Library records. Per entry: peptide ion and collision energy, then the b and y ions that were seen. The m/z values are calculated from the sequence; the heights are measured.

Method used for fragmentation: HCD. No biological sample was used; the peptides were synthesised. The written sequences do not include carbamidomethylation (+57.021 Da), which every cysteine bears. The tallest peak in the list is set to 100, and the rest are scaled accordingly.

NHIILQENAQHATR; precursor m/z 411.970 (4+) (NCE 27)
175.1190 9 y1
242.6350 7 y4(2+)
252.1091 38 b2
276.1666 11 y2
296.1843 1 b5(2+)
306.6642 3 y5(2+)
342.1828 13 y6(2+)
347.2037 21 y3
365.1932 87 b3
399.2043 24 y7(2+)
463.7256 31 y8(2+)
478.2773 100 b4
484.2627 38 y4
527.7549 11 y9(2+)
584.2969 2 y10(2+)
591.3613 26 b5
612.3212 18 y5
683.3583 11 y6
719.4199 4 b6
797.4012 9 y7
926.4438 2 y8

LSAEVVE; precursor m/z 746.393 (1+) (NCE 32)
148.0604 11 y1
201.1234 23 b2
247.1288 28 y2
272.1605 21 b3
346.1973 3 y3
401.2031 100 b4
500.2715 62 b5
599.3399 10 b6

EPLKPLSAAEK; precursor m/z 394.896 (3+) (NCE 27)
147.1128 26 y1
174.0999 1 y3(2+)
209.6185 6 y4(2+)
253.1345 9 y5(2+)
276.1554 19 y2
347.1925 53 y3
358.2029 43 y7(2+)
383.2289 3 b7(2+)
418.2296 56 y4
422.2504 29 y8(2+)
478.7924 2 y9(2+)
505.2617 100 y5
527.3188 2 y10(2+)
618.3457 15 y6
715.3985 36 y7
843.4935 1 y8

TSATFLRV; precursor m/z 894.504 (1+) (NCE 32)
189.0870 8 b2
260.1241 24 b3
274.1874 22 y2
361.1718 50 b4
387.2714 17 y3
508.2402 18 b5
534.3398 12 y4
621.3243 24 b6
635.3875 9 y5
706.4246 10 y6
777.4254 100 b7
793.4567 15 y7

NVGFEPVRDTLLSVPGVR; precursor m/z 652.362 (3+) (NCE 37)
175.1190 12 y1
214.1186 20 b2
214.6344 4 y4(2+)
271.1401 5 b3
428.2616 26 y4
527.3300 4 y5
606.8566 2 y11(2+)
614.3621 17 y6
704.9172 43 y13(2+)
727.4461 12 y7
769.4385 10 y14(2+)
840.5302 4 y8
842.9727 11 y15(2+)
871.4834 100 y16(2+)
921.0176 2 y17(2+)
941.5778 6 y9
1056.6047 5 y10
1115.5480 2 b10

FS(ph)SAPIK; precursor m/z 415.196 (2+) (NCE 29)
147.1128 35 y1
260.1969 8 y2
315.0740 6 b2
357.2496 100 y3
402.1061 1 b3
428.2867 18 y4
473.1432 10 b4
515.3188 23 y5
682.3171 15 y6

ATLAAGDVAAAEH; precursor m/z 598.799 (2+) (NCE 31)
156.0768 39 y1
173.0921 27 b2
285.1194 22 y2
286.1761 39 b3
356.1565 31 y3
357.2133 45 b4
420.6960 1 y9(2+)
427.1936 34 y4
456.2145 3 y10(2+)
498.2307 40 y5
512.7565 6 y11(2+)
597.2991 26 y6
600.2988 3 b7
712.3260 17 y7
769.3475 99 y8
840.3846 100 y9
911.4218 75 y10
1024.5059 14 y11